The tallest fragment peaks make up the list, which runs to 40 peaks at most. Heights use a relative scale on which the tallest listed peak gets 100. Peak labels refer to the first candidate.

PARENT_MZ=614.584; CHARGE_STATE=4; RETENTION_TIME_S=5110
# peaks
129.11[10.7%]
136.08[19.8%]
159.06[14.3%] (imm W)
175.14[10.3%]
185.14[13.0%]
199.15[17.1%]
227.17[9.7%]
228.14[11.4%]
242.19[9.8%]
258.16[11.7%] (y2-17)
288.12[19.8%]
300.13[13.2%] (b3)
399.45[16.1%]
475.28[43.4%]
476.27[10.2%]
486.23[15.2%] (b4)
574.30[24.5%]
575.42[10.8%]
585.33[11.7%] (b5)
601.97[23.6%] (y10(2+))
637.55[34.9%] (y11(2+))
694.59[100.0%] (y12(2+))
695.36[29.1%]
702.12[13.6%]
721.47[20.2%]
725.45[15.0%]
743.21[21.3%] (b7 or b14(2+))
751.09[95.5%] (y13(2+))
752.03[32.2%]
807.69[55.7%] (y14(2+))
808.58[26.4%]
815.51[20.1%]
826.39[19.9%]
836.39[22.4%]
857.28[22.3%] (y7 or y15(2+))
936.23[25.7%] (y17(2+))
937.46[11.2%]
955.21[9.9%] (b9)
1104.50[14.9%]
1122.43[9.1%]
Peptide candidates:
1. NGQWVGTVLLNACEIIERPSKK, 0.90
PTMs: none
Molecular formula: C108H179N31O32S
Calculated mass: 2454.3053 Da
Bond coverage: 8 of 21
From protein: Oxysterol-binding protein-related protein 8 (Osbpl8, B9EJ86)
Organism: Mus musculus
Order not fixed by the main ion series: N1-Q3, G6-V8, C13-K22

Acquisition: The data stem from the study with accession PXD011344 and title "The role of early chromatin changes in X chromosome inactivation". The sample is from Mus musculus. Protein digestion was performed with trypsin. Note that the data were acquired on Orbitrap Fusion with HCD fragmentation. Expect fragment mass errors of up to 0.5 m/z.